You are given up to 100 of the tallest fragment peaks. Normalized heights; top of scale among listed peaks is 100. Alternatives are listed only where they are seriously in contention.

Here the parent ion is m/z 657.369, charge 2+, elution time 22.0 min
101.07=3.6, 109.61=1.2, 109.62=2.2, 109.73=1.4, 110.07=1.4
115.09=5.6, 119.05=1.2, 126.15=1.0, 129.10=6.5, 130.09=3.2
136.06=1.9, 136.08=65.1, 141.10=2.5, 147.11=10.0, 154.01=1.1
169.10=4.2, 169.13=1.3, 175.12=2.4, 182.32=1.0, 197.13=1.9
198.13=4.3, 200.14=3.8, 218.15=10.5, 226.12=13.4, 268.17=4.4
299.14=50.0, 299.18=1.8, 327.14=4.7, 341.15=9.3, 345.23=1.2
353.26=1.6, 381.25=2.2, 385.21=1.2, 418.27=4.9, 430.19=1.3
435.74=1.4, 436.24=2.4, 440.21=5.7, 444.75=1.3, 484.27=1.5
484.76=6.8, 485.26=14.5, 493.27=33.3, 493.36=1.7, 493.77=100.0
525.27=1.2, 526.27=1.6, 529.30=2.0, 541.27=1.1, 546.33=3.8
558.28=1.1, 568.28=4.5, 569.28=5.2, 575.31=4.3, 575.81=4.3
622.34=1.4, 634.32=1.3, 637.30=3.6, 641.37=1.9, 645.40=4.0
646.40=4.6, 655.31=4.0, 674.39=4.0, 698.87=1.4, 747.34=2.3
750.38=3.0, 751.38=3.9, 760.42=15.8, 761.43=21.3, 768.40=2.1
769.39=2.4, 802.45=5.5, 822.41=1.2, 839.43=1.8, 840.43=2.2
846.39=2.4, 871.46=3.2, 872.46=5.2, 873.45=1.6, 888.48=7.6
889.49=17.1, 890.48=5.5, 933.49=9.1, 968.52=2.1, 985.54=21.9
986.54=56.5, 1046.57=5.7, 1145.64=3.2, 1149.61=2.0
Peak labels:
m/z 147.11: y1
m/z 674.39: y7
m/z 802.45: y8
m/z 933.49: y9
m/z 1046.57: y10
m/z 1145.64: y11
m/z 169.10: b2
m/z 268.17: b3
m/z 381.25: b4
m/z 129.10: y1-H2O
m/z 130.09: y1-NH3
m/z 622.34: b6-H2O
m/z 1149.61: b12-H2O
m/z 141.10: a2
m/z 353.26: a4
m/z 101.07: Imm-Q
Candidates, best first:
- APVIMQASQGAIK (good)
Chemical formula: C57H100N16O17S | Theoretical neutral mass: 1312.7173 Da | Share of listed intensity explained: 10% | Backbone bonds with an ion: 6 of 12 | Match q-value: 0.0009 | Observed mass: 1312.723 Da | Residues whose order the peaks leave open: A1-P2, A7-I12
Likely interfering peptide: YYPQDVQSIAK (2+, m/z 656.34): y2 218.15, b2 327.14, y4 418.27, y5 546.33, y6 645.40, y7 760.42, y9 985.54

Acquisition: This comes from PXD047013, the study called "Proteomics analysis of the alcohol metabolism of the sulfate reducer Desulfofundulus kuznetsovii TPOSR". Sample organism: Desulfofundulus sp. TPOSR. Recorded for this sample: strain: TPOSR (DSM 110707); genome: GCF_011393055.1; material: cells; treatment: lactate (20 mM) as electron donor; time: mid-exponential phase. The enzyme used for digestion was trypsin. MS2 spectra: HCD, acquired on Orbitrap Exploris 480.